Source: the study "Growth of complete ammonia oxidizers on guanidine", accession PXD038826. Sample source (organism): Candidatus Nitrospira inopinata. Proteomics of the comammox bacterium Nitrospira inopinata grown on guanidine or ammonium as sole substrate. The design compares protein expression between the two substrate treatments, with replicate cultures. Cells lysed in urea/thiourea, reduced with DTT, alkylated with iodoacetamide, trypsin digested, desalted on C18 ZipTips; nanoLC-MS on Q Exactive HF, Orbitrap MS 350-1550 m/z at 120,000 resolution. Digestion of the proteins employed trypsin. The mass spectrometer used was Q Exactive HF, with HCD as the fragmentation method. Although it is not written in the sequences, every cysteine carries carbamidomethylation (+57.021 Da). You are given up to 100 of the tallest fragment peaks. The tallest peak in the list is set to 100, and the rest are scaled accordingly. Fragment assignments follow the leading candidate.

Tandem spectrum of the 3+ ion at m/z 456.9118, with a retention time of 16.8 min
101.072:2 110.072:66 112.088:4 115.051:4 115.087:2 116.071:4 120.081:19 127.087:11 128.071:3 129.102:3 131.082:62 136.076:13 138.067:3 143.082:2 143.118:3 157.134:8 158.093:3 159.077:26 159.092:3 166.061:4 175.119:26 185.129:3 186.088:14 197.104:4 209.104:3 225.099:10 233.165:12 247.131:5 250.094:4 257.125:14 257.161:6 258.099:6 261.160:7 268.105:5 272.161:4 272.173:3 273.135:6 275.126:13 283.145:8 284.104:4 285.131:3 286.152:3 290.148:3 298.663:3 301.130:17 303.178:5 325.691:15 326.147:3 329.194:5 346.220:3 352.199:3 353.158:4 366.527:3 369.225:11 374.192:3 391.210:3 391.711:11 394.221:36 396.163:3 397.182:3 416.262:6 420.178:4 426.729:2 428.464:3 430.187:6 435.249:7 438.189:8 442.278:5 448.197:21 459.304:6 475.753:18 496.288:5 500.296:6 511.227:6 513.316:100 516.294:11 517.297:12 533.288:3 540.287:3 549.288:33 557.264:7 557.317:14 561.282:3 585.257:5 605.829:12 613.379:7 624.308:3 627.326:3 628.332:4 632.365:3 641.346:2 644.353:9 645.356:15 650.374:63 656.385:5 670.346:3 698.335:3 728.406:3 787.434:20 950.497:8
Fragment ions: 175.119 (y1 +R); 303.178 (y2 +Q); 416.262 (y3 +L); 513.316 (y4 +P); 257.161 (y4^2); 650.374 (y5 +H); 325.691 (y5^2); 787.434 (y6 +H); 394.221 (y6^2); 950.497 (y7 +Y); 475.753 (y7^2); 549.288 (y8^2 +F); 366.527 (y8^3); 605.829 (y9^2 +I); 641.346 (y10^2 +A); 159.077 (b2 +SA); 272.161 (b3 +I); 158.093 (y1-17); 286.152 (y2-17); 496.288 (y4-17); 131.082 (a2); 157.134 (AI-28 internal); 185.129 (AI internal); 233.165 (IF-28 internal); 247.131 (HH-28 internal); 261.160 (IF internal); 273.135 (YH-28 internal); 275.126 (HH internal); 301.130 (YH internal); 438.189 (YHH internal); 448.197 (FYH internal); 561.282 (IFYH internal); 585.257 (FYHH internal); 101.072 (imm. Q); 110.072 (imm. H); 112.088 (imm. R-17); 120.081 (imm. F); 136.076 (imm. Y)
Putative peptide: SAIFYHHPLQR, probability 99%
PTMs: none
Elemental formula: C64H93N19O15
Error: +2.7 ppm
Bond coverage: 10 of 10
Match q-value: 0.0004
Protein: Peptide methionine sulfoxide reductase MsrA (msrA, A0A0S4KV81)
Species: Candidatus Nitrospira
Stretches of unproven order: none